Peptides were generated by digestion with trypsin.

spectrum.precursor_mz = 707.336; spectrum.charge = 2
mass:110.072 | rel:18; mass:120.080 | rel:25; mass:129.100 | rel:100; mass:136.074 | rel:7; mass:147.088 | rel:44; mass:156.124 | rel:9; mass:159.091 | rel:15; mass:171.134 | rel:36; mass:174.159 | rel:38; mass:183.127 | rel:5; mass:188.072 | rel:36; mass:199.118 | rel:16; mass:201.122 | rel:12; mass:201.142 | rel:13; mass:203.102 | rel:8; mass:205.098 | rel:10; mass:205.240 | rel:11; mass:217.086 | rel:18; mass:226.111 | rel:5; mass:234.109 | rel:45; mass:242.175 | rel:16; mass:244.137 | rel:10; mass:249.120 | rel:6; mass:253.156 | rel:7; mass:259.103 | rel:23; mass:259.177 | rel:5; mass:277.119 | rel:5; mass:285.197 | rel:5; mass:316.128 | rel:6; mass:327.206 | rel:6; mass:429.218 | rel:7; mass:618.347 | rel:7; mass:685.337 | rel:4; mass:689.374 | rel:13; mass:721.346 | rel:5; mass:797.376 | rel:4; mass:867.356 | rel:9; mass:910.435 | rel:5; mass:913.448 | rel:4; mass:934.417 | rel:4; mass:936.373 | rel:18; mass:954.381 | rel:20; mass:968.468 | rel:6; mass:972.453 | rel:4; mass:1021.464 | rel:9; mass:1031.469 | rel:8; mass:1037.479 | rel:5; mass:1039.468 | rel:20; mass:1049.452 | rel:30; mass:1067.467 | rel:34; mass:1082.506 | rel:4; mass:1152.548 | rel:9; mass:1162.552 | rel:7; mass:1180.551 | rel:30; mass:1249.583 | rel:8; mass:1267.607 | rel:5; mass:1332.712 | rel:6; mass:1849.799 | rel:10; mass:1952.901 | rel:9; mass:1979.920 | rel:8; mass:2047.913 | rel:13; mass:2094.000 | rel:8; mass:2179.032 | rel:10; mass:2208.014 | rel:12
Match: no peptide assigned
Measured neutral mass: 1412.657 Da